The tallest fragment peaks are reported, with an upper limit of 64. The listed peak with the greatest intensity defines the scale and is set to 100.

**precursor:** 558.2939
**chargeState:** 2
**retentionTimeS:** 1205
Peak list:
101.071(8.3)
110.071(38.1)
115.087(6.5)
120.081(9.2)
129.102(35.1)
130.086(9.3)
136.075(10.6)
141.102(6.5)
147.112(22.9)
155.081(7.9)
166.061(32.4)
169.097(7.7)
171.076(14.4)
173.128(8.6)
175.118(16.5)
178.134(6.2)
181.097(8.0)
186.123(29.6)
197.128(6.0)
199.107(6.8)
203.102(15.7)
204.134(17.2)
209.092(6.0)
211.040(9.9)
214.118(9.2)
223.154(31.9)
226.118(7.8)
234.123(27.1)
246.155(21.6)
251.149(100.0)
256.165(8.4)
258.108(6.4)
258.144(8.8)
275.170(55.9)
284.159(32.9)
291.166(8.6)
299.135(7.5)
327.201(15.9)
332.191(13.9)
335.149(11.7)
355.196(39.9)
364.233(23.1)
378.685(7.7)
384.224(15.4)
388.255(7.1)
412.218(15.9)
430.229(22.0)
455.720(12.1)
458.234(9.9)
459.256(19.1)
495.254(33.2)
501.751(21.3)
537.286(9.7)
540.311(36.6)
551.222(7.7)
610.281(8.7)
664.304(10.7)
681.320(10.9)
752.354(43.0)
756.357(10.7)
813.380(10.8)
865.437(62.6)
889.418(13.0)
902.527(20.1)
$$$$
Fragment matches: 101.07 is imm(Q) | 110.07 is imm(H) | 129.10 is y(1)-H2O | 130.09 is y(1)-NH3 | 136.08 is imm(Y) | 147.11 is y(1) | 223.15 is a(2) | 251.15 is b(2) | 256.17 is internal-IAA | 258.11 is internal-AAD | 258.14 is y(2)-NH3 | 275.17 is y(2) | 332.19 is y(3) | 364.23 is b(3) | 495.25 is y(4) | 501.75 is y(9)^2 | 610.28 is y(5) | 681.32 is y(6) | 752.35 is y(7) | 865.44 is y(8)
Match: LHIAADYGQK (prob. 99%)
PTMs: none; Chemical formula: C50H78N14O15; Share of listed intensity explained: 47%; Bond coverage: 9 of 9; Neutral mass: 1114.573 Da; Order not fixed by the main ion series: none

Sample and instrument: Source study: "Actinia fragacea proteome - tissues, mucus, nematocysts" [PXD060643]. Sample from Actinia fragacea. Recorded for this sample: extract: SDT buffer protein extract, trypsin digest. The protein sample was treated with trypsin for digestion. Note that the data were acquired on Q Exactive HF with HCD fragmentation.